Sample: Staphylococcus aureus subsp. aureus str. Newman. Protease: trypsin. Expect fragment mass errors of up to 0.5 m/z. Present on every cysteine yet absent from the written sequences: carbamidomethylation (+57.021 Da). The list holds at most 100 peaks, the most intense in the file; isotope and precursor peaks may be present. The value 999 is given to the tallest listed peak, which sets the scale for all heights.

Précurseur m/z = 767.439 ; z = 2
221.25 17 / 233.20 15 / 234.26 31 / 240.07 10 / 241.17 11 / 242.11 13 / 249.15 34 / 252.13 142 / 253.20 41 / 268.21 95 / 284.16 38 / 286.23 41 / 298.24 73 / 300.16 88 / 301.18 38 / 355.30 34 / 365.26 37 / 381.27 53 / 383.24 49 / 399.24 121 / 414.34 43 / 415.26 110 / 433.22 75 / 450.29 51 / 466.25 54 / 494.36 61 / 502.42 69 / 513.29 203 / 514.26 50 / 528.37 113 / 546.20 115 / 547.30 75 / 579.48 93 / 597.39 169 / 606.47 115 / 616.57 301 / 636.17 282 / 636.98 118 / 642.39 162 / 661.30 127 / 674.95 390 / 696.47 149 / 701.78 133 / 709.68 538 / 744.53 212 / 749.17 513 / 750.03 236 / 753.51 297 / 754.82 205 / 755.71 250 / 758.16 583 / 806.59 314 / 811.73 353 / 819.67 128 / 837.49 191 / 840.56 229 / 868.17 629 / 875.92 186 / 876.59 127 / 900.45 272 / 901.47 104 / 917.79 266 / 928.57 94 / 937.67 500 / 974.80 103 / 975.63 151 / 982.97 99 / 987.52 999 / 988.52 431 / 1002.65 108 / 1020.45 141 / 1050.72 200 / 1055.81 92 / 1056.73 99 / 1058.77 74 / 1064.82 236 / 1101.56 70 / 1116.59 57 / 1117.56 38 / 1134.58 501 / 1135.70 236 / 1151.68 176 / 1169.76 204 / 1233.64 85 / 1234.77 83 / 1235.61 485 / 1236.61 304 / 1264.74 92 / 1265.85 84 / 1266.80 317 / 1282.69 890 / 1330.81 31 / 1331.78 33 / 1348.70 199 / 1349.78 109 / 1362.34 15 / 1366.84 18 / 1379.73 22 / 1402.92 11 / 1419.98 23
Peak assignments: 1282.69 b11 | 758.16 precursor-18(2+) | 937.67 y8 | 1266.80 y11 | 806.59 y7 | 1169.76 b10 | 1050.72 y9 | 1151.68 y10 or b10-18 | 597.39 b5 | 252.13 y2 | 606.47 y5 | 1056.73 b9 | 268.21 b2 | 928.57 b8 | 579.48 b5-18 | 1264.74 b11-18 | 1265.85 b11-18+i | 466.25 b4-18 | 383.24 b3 | 355.30 a3 | 234.26 y2-18 | 1379.73 b12 | 1402.92 y12
Putative peptide: MK[Label:13C(6)15N(2)]DTLMSIQIIPK[Label:13C(6)15N(2)]
Probability correct: 0.99
Chemical formula: C55[13C]12H120N12[15N]4O19S2; Calculated mass: 1532.8641 Da; Bond coverage: 11 of 12; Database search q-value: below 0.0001; Protein's organism: Staphylococcus aureus